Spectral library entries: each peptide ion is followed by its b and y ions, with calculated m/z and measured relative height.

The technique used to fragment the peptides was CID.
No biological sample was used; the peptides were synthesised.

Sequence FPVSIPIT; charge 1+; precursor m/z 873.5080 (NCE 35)
(330.202 31) y3
(344.197 17) b3
(431.229 13) b4
(443.286 3) y4
(544.313 100) b5
(641.366 5) b6
(726.440 17) y7
(754.450 27) b7

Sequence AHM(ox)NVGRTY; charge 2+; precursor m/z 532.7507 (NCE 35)
(209.103 62) b2
(283.129 3) y2
(356.139 16) b3
(391.690 18) b7^2+
(442.214 27) b8^2+
(470.182 13) b4
(496.251 51) y4
(497.232 59) y8^2+
(569.250 28) b5
(595.320 12) y5
(626.271 4) b6
(709.363 33) y6
(782.373 4) b7
(856.398 100) y7

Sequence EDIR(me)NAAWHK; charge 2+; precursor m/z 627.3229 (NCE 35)
(284.172 2) y2
(470.251 2) y3
(505.288 100) y8^2+
(541.288 1) y4
(554.270 17) b9^2+
(562.802 2) y9^2+
(612.325 4) y5
(726.368 4) y6
(784.395 7) b7
(970.474 18) b8
(1107.533 5) b9

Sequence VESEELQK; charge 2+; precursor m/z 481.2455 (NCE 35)
(229.118 32) b2
(316.150 3) b3
(388.255 3) y3
(431.711 5) y7^2+
(445.193 5) b4
(517.298 10) y4
(646.341 5) y5
(733.373 100) y6
(815.378 5) b7
(862.415 8) y7

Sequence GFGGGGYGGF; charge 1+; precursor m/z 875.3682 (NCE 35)
(280.129 3) y3
(319.140 2) b4
(376.162 1) b5
(433.183 8) b6
(443.193 19) y4
(500.214 14) y5
(557.235 15) y6
(596.246 27) b7
(614.257 20) y7
(653.268 26) b8
(671.278 100) y8
(710.289 18) b9
(818.347 3) y9

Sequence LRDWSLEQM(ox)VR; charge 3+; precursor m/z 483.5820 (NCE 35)
(175.119 13) y1
(270.192 2) b2
(274.187 24) y2
(275.144 13) y4^2+
(286.153 2) b4^2+
(329.669 9) b5^2+
(339.666 23) y5^2+
(385.219 2) b3
(386.211 47) b6^2+
(396.208 34) y6^2+
(421.223 27) y3
(439.724 5) y7^2+
(450.732 64) b7^2+
(514.762 26) b8^2+
(532.763 4) y8^2+
(549.281 100) y4
(571.299 11) b4
(588.279 25) b9^2+
(590.277 2) y9^2+
(637.814 25) b10^2+
(658.331 33) b5
(678.324 71) y5
(771.415 36) b6
(791.408 5) y6
(900.457 9) b7

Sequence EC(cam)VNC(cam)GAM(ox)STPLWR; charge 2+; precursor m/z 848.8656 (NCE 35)
(290.081 1) b2
(361.198 8) y2
(389.149 1) b3
(474.282 2) y3
(503.192 1) b4
(571.335 100) y4
(597.773 2) y10^2+
(654.795 7) y11^2+
(663.223 3) b5
(672.383 13) y5
(704.329 3) y12^2+
(720.244 2) b6
(759.415 16) y6
(784.344 4) y13^2+
(791.281 4) b7
(906.450 13) y7
(938.316 3) b8
(977.487 3) y8
(1025.349 3) b9
(1034.509 18) y9
(1126.396 17) b10
(1194.539 11) y10
(1308.582 10) y11
(1336.533 3) b12
(1407.651 2) y12
(1522.612 5) b13

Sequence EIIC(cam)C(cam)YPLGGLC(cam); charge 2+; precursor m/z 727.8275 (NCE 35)
(243.134 7) b2
(292.133 8) y2
(349.154 7) y3
(356.218 11) b3
(406.175 30) y4
(516.249 7) b4
(519.260 3) y5
(616.312 100) y6
(676.279 67) b5
(779.376 72) y7
(839.343 79) b6
(939.406 11) y8
(1049.479 34) b8
(1099.437 35) y9
(1106.501 13) b9
(1163.522 8) b10
(1212.521 3) y10
(1276.606 39) b11

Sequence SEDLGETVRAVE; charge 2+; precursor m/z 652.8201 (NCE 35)
(217.082 4) b2
(247.129 3) y2
(318.166 2) y3
(332.109 12) b3
(445.193 7) b4
(474.267 22) y4
(487.269 2) y9^2+
(494.241 8) b9^2+
(502.214 4) b5
(529.759 54) b10^2+
(544.783 6) y10^2+
(573.336 10) y5
(579.293 100) b11^2+
(609.304 2) y11^2+
(631.257 12) b6
(674.383 17) y6
(732.305 5) b7
(803.426 9) y7
(831.373 8) b8
(860.447 31) y8
(973.531 5) y9
(987.474 11) b9
(1058.511 30) b10
(1088.558 8) y10
(1157.580 18) b11

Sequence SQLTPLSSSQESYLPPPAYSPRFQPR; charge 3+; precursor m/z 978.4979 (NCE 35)
(329.182 2) b3
(400.730 4) y6^2+
(430.230 5) b4
(444.246 5) y7^2+
(525.778 3) y8^2+
(547.299 2) y4
(561.296 2) y9^2+
(609.823 4) y10^2+
(640.366 2) b6
(658.349 8) y11^2+
(703.400 2) y5
(706.875 81) y12^2+
(763.417 8) y13^2+
(800.453 3) y6
(814.430 4) b8
(844.949 6) y14^2+
(887.485 4) y7
(888.465 6) y15^2+
(901.463 9) b9
(952.986 5) y16^2+
(1017.016 3) y17^2+
(1029.521 2) b10
(1050.548 1) y8
(1060.532 6) y18^2+
(1104.048 6) y19^2+
(1121.585 2) y9
(1147.564 16) y20^2+
(1158.564 2) b11
(1194.098 4) b22^2+
(1204.106 2) y21^2+
(1218.638 2) y10
(1245.596 3) b12
(1252.632 100) y22^2+
(1303.156 30) y23^2+
(1331.661 3) b24^2+
(1359.698 26) y24^2+
(1380.187 2) b25^2+
(1408.659 2) b13
(1412.743 1) y12
(1521.743 19) b14
(1525.827 1) y13
(1618.796 1) b15

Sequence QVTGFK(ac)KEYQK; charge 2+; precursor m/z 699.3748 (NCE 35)
(228.134 12) b2
(275.171 10) y2
(329.182 9) b3
(348.190 62) y5^2+
(352.192 3) b6^2+
(386.203 8) b4
(416.240 3) b7^2+
(433.243 22) y6^2+
(438.235 66) y3
(480.761 3) b8^2+
(506.777 15) y7^2+
(533.272 20) b5
(535.287 29) y8^2+
(562.293 13) b9^2+
(567.277 67) y4
(585.811 100) y9^2+
(626.322 45) b10^2+
(635.346 51) y10^2+
(695.372 1) y5
(703.377 4) b6
(831.472 5) b7
(865.478 50) y6
(960.515 34) b8
(1012.546 21) y7
(1069.568 53) y8
(1123.578 27) b9
(1170.615 95) y9
(1251.637 41) b10
(1269.684 10) y10

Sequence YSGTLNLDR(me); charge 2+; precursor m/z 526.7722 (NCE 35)
(189.135 8) y1
(251.103 28) b2
(304.162 16) y2
(308.124 2) b3
(322.690 3) y5^2+
(373.214 2) y6^2+
(401.725 6) y7^2+
(409.172 13) b4
(417.246 17) y3
(445.241 7) y8^2+
(531.289 11) y4
(636.299 3) b6
(644.373 46) y5
(745.420 12) y6
(749.383 3) b7
(802.442 100) y7
(864.410 5) b8
(889.474 18) y8

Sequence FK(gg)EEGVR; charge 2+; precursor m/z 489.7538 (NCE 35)
(175.119 6) y1
(274.187 3) y2
(331.209 16) y3
(353.164 1) b5^2+
(390.214 26) b2
(416.220 24) y6^2+
(460.251 25) y4
(519.256 12) b3
(589.294 100) y5
(648.299 5) b4
(705.320 1) b5
(804.389 8) b6
(831.432 5) y6